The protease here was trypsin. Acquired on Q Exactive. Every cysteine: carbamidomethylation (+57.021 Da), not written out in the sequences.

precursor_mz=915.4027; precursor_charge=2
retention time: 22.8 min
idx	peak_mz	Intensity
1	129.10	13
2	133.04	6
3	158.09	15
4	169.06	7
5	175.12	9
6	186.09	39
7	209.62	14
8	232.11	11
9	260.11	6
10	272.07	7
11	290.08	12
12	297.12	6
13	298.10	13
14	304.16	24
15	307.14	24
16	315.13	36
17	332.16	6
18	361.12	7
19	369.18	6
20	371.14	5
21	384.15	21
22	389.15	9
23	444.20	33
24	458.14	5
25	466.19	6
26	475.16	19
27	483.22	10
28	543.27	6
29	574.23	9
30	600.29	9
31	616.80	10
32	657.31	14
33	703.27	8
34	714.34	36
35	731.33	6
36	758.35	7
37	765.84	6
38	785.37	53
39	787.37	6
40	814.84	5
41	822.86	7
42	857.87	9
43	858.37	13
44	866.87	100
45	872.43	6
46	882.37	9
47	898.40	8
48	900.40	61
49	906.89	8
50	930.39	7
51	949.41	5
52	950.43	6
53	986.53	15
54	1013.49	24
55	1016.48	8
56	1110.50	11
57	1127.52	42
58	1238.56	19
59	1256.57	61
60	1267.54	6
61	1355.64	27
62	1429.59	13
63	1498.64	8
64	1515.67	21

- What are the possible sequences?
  {"NAECVENLDAGGGVHCK": "99%"}

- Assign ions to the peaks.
  307.14: y2
444.20: y3
543.27: y4
600.29: y5
657.31: y6
714.34: y7
785.37: y8
900.40: y9
1013.49: y10
1127.52: y11
1256.57: y12
1355.64: y13
1515.67: y14
822.86: y15(2+)
186.09: b2
315.13: b3
475.16: b4
574.23: b5
703.27: b6
930.39: b8
129.10: y1-18
1110.50: y11-17
1238.56: y12-18
1498.64: y14-17
169.06: b2-17
297.12: b3-18
298.10: b3-17
458.14: b4-17
158.09: a2
906.89: precursor-17(2+)
232.11: int. CV-28
260.11: int. CV
272.07: int. EC-18
290.08: int. EC
361.12: int. AEC
133.04: imm. C(cam)

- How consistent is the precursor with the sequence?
  Expected m/z 915.3989; deviation +4.2 ppm.

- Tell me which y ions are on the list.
  y2, y3, y4, y5, y6, y7, y8, y9, y10, y11, y12, y13, y14 and y15.